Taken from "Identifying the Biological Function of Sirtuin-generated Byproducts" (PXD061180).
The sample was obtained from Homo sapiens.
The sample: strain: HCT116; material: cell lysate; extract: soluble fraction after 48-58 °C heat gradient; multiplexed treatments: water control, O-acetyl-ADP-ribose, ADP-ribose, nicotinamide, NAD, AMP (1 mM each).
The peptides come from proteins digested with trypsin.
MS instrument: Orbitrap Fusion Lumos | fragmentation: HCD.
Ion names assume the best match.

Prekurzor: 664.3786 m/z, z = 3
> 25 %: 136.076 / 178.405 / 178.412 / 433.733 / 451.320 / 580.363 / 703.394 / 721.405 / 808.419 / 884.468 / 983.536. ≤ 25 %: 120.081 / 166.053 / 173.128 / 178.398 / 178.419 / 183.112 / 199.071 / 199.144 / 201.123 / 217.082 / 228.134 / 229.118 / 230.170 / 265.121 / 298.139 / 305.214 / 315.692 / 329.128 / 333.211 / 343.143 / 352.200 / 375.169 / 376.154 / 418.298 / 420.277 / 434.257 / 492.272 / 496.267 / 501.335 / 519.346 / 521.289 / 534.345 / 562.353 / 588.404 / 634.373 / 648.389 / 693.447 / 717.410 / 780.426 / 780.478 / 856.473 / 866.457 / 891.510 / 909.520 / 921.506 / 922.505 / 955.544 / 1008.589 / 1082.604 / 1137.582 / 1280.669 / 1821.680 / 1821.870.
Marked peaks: 451.320 (y1 +K[+304.2071]), 580.363 (y2 +E), 693.447 (y3 +I), 780.478 (y4 +S), 909.520 (y5 +E), 1008.589 (y6 +V), 434.257 (b1 +[+304.2071]-E), 521.289 (b2 +S), 634.373 (b3 +L), 721.405 (b4 +S), 884.468 (b5 +Y), 983.536 (b6 +V), 1082.604 (b7 +V), 562.353 (y2-H2O), 891.510 (y5-H2O), 703.394 (b4-H2O), 866.457 (b5-H2O), 1280.669 (b9-H2O), 856.473 (a5), 955.544 (a6), 173.128 (int(SL-CO)), 183.112 (int(SL-H2O)), 199.071 (int(ES-H2O)), 199.144 (int(VV)), 201.123 (int(SL)), 217.082 (int(ES)), 229.118 (int(VE)), 136.076 (immonium Y), 305.214 (tag ion)
Candidates:
  [+304.2071]-ESLSYVVESIEK[+304.2071] (99%)
PTMs: a TMTpro tag on the N-terminus and a TMTpro tag on K12 | Formula: C77[13C]14H149N15[15N]4O29 | Error: +1.0 ppm | Share of listed intensity explained: 56% | Bond coverage: 11 of 11 | Species: Homo sapiens | Order taken from the database: none